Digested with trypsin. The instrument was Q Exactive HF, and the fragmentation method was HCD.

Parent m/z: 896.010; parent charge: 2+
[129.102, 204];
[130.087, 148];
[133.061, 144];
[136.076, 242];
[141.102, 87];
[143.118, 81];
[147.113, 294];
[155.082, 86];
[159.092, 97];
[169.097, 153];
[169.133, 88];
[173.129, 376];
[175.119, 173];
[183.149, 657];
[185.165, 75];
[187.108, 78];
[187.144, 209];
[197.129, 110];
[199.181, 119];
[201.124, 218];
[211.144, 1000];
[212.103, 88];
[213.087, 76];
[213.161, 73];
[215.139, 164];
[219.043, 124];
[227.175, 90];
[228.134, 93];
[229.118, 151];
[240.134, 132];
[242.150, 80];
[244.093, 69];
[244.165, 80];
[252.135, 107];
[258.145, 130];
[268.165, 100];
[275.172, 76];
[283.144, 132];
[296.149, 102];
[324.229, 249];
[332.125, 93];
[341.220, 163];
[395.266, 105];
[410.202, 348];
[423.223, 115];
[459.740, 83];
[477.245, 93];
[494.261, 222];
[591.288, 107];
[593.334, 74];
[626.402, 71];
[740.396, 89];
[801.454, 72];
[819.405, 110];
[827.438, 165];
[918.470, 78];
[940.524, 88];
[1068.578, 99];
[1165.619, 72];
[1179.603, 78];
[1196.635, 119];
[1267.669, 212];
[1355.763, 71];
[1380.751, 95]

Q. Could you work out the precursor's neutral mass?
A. Result 1790.005 Da; calc: (m/z − 1.00728) × 2.

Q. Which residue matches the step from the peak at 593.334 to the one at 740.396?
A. Spacing 147.062 -> phenylalanine (F), residue mass 147.068.

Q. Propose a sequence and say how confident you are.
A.
1. TVPLIAQQLSFVAFEK [99%]

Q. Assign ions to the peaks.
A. 147.113 -> y1+ | 423.223 -> y3+ | 494.261 -> y4+ | 593.334 -> y5+ | 740.396 -> y6+ | 827.438 -> y7+ | 940.524 -> y8+ | 1068.578 -> y9+ | 1196.635 -> y10+ | 1267.669 -> y11+ | 1380.751 -> y12+ | 201.124 -> b2+ | 129.102 -> y1-H2O+ | 130.087 -> y1-NH3+ | 258.145 -> y2-H2O+ | 1179.603 -> y10-NH3+ | 173.129 -> a2+ | 324.229 -> internal PLI | 395.266 -> internal PLIA

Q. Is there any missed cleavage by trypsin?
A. No, none.